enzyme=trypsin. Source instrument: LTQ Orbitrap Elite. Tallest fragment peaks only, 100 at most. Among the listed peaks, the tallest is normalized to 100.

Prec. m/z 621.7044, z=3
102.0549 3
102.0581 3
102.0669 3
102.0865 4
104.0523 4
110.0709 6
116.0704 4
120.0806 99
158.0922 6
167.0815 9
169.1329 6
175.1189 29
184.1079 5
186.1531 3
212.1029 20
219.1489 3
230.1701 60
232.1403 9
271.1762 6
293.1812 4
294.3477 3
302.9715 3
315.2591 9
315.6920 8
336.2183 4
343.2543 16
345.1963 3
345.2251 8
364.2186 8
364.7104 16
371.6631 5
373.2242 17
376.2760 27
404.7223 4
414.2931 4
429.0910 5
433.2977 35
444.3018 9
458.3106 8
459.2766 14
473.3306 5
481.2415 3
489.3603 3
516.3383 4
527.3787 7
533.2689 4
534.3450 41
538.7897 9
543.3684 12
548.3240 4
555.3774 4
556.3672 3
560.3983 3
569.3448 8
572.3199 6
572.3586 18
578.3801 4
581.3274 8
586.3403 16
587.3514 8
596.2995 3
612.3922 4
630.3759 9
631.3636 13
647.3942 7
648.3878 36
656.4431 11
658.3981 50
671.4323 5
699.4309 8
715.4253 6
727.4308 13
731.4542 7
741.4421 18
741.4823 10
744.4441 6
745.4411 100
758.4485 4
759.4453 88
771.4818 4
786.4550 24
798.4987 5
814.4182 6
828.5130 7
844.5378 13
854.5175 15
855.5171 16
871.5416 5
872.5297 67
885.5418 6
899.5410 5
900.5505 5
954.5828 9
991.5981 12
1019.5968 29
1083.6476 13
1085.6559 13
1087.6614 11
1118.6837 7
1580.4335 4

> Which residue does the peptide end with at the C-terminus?
Lysine (K)

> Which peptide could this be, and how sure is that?
[TMT6plex]-LTVDTIFVPNTGK[TMT6plex] - 0.99

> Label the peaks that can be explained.
120.0806 imm. F
184.1079 internal PN-CO
212.1029 internal PN
230.1701 tag ion
315.2591 a1
315.6920 y4-H2O²⁺
343.2543 b1
364.2186 y5-H2O²⁺
364.7104 y5-NH3²⁺
373.2242 y5²⁺
376.2760 y1
433.2977 y2
444.3018 b2
516.3383 y3-H2O
534.3450 y3
543.3684 b3
630.3759 y4-H2O
631.3636 y4-NH3
648.3878 y4
658.3981 b4
727.4308 y5-H2O
731.4542 a5
741.4421 b5-H2O
745.4411 y5
759.4453 b5
844.5378 a6
854.5175 b6-H2O
855.5171 b6-H2O+i
872.5297 b6
991.5981 a7
1019.5968 b7

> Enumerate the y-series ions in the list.
y1, y2, y3, y4 and y5.

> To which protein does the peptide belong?
Non-selective voltage-gated ion channel VDAC3 (Vdac3, Q9R1Z0), residues 97 to 109.

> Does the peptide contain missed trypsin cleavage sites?
Count: 0.